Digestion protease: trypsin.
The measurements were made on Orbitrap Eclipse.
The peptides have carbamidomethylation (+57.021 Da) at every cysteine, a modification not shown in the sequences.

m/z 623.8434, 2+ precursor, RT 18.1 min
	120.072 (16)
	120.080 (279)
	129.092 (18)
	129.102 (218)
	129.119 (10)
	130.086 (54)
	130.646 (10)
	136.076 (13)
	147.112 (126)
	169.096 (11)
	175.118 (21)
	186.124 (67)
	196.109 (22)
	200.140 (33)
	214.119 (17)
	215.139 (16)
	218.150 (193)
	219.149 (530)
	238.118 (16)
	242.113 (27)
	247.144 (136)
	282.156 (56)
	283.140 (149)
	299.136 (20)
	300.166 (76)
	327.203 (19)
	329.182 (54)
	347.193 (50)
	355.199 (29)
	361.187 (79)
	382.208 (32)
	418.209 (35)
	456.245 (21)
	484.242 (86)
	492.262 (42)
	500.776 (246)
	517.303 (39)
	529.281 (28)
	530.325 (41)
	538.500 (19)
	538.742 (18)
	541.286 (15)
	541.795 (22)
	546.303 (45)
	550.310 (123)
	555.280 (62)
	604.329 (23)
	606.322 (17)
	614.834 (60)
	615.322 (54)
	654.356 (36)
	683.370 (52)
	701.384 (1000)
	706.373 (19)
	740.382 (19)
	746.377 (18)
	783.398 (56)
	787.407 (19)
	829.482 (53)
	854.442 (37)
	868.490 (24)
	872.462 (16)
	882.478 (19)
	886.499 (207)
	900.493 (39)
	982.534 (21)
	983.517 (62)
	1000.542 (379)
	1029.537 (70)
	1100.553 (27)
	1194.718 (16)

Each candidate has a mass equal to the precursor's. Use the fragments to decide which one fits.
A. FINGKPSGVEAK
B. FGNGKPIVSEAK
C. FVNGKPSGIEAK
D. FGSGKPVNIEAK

C, which is FVNGKPSGIEAK.

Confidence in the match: 99%
Identified fragments: y7+ = 701.384, a2+ = 219.149, y10+ = 1000.542, immonium F = 120.080, y10++ = 500.776, y1-H2O+ = 129.102, y9+ = 886.499, y2+ = 218.150, b2+ = 247.144, y1+ = 147.112, y11++ = 550.310, internal-PSGIE = 484.242, b3+ = 361.187, internal-NGK = 300.166, b10+ = 1029.537, internal-GK = 186.124, y10-NH3+ = 983.517, internal-PSGIEA = 555.280, p-H2O++ = 614.834, y1-NH3+ = 130.086, p-NH3++ = 615.322, y3-H2O+ = 329.182, y8+ = 829.482, y7-H2O+ = 683.370, y3+ = 347.193, b5+ = 546.303, y10-NH3++ = 492.262, y5+ = 517.303, b9+ = 900.493, b4+ = 418.209, y2-H2O+ = 200.140, internal-PSGI = 355.199, b5-NH3+ = 529.281, internal-PSG = 242.113, y9-H2O+ = 868.490, y6+ = 604.329, y10-H2O+ = 982.534, b8+ = 787.407, b9-H2O+ = 882.478, internal-VN = 214.119